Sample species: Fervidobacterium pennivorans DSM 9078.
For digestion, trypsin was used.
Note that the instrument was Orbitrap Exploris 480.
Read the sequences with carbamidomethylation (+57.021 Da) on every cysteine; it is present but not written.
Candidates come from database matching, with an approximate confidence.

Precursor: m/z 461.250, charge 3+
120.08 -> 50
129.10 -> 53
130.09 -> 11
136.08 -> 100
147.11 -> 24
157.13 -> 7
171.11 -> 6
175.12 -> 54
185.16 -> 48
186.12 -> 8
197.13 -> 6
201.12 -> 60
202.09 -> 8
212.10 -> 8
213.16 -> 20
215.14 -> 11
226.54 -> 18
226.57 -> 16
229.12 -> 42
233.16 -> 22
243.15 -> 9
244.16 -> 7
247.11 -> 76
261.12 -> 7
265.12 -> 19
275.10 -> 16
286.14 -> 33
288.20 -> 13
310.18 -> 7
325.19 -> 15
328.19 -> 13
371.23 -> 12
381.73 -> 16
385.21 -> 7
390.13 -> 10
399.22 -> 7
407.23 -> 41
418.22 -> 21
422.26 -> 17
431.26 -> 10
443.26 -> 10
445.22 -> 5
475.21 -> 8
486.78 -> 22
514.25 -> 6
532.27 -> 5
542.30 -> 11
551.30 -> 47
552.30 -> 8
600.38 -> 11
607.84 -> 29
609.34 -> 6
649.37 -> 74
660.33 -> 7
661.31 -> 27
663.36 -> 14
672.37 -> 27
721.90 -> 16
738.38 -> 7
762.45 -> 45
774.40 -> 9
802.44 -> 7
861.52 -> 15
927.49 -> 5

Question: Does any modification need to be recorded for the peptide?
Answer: No, none.

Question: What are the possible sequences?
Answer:
- EYDIVIGGKPYK | high

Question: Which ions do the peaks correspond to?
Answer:
| m/z | ion |
|---|---|
| 129.10 | y1-H2O |
| 130.09 | y1-NH3 |
| 136.08 | immonium Y |
| 147.11 | y1 |
| 243.15 | internal-GGK |
| 265.12 | a2 |
| 275.10 | b2-H2O |
| 310.18 | y2 |
| 325.19 | y6(2+) |
| 328.19 | internal-DIV |
| 381.73 | y7(2+) |
| 390.13 | b3-H2O |
| 407.23 | y3 |
| 431.26 | y8(2+) |
| 649.37 | y6 |
| 762.45 | y7 |
| 861.52 | y8 |